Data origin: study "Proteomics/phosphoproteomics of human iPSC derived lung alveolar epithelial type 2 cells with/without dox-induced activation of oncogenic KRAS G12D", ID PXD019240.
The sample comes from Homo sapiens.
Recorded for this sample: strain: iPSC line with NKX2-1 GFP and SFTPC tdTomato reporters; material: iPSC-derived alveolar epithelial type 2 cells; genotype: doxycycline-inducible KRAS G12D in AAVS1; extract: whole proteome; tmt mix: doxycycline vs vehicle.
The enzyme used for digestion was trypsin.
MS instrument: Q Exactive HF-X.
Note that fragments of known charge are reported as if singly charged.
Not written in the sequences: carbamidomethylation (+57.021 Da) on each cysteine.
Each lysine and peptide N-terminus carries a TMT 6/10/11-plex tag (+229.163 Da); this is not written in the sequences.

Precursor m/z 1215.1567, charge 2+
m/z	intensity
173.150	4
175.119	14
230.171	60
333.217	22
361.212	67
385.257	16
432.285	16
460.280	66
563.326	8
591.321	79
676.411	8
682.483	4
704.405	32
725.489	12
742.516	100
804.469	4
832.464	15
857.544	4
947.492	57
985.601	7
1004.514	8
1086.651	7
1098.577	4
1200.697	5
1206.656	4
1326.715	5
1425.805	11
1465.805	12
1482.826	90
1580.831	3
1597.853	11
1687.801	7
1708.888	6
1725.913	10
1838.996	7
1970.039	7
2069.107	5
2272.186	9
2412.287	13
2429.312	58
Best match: MVMIQDGPQNTGADKPLR
Est. probability: 0.99
PTMs: only the fixed ones; Chemical formula: C98[13C]8H179N27[15N]2O31S2; Explained intensity: 96%; Bonds covered: 14 of 17; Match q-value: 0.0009
Annotated peaks: y(1) 175.119 | intact tag 230.171 | a(1) 333.217 | b(1) 361.212 | y(3) 385.257 | a(2) 432.285 | b(2) 460.280 | a(3) 563.326 | b(3) 591.321 | a(4) 676.411 | b(4) 704.405 | y(4)-NH3 725.489 | y(4) 742.516 | a(5) 804.469 | b(5) 832.464 | y(5) 857.544 | b(6) 947.492 | y(7) 985.601 | b(7) 1004.514 | y(8) 1086.651 | y(9) 1200.697 | precursor-NH3++ 1206.656 | y(11) 1425.805 | y(12)-NH3 1465.805 | y(12) 1482.826 | y(13)-NH3 1580.831 | y(13) 1597.853 | b(14) 1687.801 | y(14)-NH3 1708.888 | y(14) 1725.913 | y(15) 1838.996 | y(16) 1970.039 | y(17) 2069.107 | precursor 2429.312